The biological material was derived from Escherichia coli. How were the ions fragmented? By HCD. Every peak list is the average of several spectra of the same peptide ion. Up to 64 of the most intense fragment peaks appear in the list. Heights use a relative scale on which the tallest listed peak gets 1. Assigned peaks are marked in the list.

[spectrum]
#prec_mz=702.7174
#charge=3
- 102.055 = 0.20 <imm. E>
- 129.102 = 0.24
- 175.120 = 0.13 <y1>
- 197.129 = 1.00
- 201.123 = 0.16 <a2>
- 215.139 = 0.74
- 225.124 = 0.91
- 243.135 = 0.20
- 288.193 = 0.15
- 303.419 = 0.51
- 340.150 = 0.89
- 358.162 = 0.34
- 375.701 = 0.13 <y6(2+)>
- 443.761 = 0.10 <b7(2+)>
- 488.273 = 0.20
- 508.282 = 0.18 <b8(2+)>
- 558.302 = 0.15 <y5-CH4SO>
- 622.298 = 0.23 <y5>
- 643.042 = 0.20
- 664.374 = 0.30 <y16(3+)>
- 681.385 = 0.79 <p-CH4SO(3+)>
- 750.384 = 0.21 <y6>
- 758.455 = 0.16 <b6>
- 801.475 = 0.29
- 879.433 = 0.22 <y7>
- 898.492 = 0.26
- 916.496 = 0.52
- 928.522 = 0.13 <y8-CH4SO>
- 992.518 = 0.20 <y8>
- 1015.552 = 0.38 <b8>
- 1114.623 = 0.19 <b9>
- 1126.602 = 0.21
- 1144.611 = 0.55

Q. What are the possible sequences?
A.
1. DLRFLLQEVLEKQM(ox)TAR: 99%